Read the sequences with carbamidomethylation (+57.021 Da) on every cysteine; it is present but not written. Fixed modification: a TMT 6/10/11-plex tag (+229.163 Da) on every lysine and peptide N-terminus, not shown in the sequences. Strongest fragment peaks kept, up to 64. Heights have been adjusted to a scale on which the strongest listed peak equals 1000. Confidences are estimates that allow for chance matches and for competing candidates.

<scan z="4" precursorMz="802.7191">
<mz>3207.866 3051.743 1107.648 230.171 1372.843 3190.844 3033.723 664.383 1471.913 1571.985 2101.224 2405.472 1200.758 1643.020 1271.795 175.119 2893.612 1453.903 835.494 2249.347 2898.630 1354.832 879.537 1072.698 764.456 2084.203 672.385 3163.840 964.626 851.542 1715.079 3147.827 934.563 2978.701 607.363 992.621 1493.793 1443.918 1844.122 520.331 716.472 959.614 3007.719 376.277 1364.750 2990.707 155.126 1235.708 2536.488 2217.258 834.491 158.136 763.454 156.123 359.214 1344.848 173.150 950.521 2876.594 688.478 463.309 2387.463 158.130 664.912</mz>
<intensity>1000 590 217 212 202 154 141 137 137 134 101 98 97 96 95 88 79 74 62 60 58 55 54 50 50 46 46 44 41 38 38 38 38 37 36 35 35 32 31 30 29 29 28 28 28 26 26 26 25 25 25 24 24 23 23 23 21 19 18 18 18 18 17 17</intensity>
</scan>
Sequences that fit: {"EKYIDQEELNKTKPIWTR": "99%"}
Modified residues: only the fixed ones
Precursor mass error: -0.1 ppm
Matched intensity: 41%
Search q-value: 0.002
Neutral mass: 3206.847 Da
Residues whose order the peaks leave open: L9-K13, P14-T17
Identified fragments: 175.119 -> y(1)+ | 230.171 -> cleaved tag | 359.214 -> b(1)+ | 672.385 -> y(5)+ | 688.478 -> a(2)+ | 716.472 -> b(2)+ | 851.542 -> a(3)+ | 879.537 -> b(3)+ | 964.626 -> a(4)+ | 992.621 -> b(4)+ | 1107.648 -> b(5)+ | 1235.708 -> b(6)+ | 1364.750 -> b(7)+ | 1493.793 -> b(8)+ | 1715.079 -> y(10)+ | 1844.122 -> y(11)+ | 2084.203 -> y(13)-NH3+ | 2101.224 -> y(13)+ | 2536.488 -> b(13)+ | 3207.866 -> precursor+

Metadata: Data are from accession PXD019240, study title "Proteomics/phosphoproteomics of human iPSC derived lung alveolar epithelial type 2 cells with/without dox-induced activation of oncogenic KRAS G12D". Material from Homo sapiens was analysed. Conditions of this sample: strain: iPSC line with NKX2-1 GFP and SFTPC tdTomato reporters; material: iPSC-derived alveolar epithelial type 2 cells; genotype: doxycycline-inducible KRAS G12D in AAVS1; extract: whole proteome; tmt mix: doxycycline vs vehicle. Digestion protease: trypsin. Instrument for these spectra: Q Exactive HF-X. Peaks come from MaxQuant's processed lists, in which most multiply charged fragments are given as 1+.